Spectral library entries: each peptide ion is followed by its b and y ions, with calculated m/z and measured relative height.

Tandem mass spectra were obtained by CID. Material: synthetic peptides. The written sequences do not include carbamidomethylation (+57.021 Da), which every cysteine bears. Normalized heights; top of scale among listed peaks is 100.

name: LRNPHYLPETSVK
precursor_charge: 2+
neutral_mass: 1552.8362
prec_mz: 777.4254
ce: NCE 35
mz: [270.192, 333.213, 384.235, 391.209, 434.261, 447.751, 468.755, 481.288, 496.277, 537.285, 560.799, 563.304, 585.811, 611.322, 618.347, 642.833, 654.838, 660.356, 704.373, 720.883, 781.410, 894.494, 936.504, 991.547, 1073.563, 1120.590, 1170.615, 1221.637, 1284.658, 1308.670, 1407.738]
int: [5, 4, 9, 2, 15, 17, 2, 2, 7, 1, 8, 3, 1, 8, 16, 7, 18, 64, 17, 4, 9, 100, 10, 2, 4, 23, 14, 2, 7, 3, 7]
assignment: ["b2", "y3", "b3", "b6^2", "y4", "b7^2", "y8^2", "b4", "b8^2", "y9^2", "b9^2", "y5", "y10^2", "b10^2", "b5", "y11^2", "b11^2", "y6", "b12^2", "y12^2", "b6", "b7", "y8", "b8", "y9", "b9", "y10", "b10", "y11", "b11", "b12"]

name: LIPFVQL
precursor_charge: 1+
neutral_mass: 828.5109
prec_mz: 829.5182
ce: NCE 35
mz: [359.229, 471.297, 570.365, 603.350, 698.424, 716.434]
int: [2, 1, 15, 100, 16, 1]
assignment: ["y3", "b4", "b5", "y5", "b6", "y6"]

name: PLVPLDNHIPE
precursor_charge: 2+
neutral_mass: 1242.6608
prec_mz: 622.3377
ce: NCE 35
mz: [211.144, 245.113, 310.213, 358.197, 362.667, 407.265, 419.209, 443.743, 467.735, 495.256, 500.285, 517.269, 520.349, 548.811, 573.811, 609.299, 635.376, 724.326, 749.419, 837.410, 886.478, 934.463, 999.562, 1033.531, 1096.615]
int: [20, 44, 27, 3, 3, 2, 1, 6, 4, 3, 7, 10, 3, 15, 15, 11, 10, 5, 3, 4, 6, 100, 85, 12, 2]
assignment: ["b2", "y2", "b3", "y3", "y6^2", "b4", "y7^2", "b8^2", "y8^2", "y4", "b9^2", "y9^2", "b5", "b10^2", "y10^2", "y5", "b6", "y6", "b7", "y7", "b8", "y8", "b9", "y9", "b10"]

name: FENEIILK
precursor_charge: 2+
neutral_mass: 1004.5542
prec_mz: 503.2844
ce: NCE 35
mz: [147.113, 260.197, 277.118, 373.281, 391.161, 486.365, 520.204, 615.408, 633.288, 729.451, 746.372, 858.493, 859.456]
int: [2, 7, 30, 9, 3, 8, 3, 8, 4, 100, 6, 10, 10]
assignment: ["y1", "y2", "b2", "y3", "b3", "y4", "b4", "y5", "b5", "y6", "b6", "y7", "b7"]

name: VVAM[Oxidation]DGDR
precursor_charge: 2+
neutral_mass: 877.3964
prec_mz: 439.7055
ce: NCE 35
mz: [175.119, 199.144, 270.181, 340.637, 347.167, 390.171, 417.217, 462.194, 532.244, 609.230, 680.267, 704.292, 779.335]
int: [2, 21, 3, 21, 4, 8, 4, 7, 2, 9, 100, 1, 4]
assignment: ["y1", "b2", "b3", "y6^2", "y3", "y7^2", "b4", "y4", "b5", "y5", "y6", "b7", "y7"]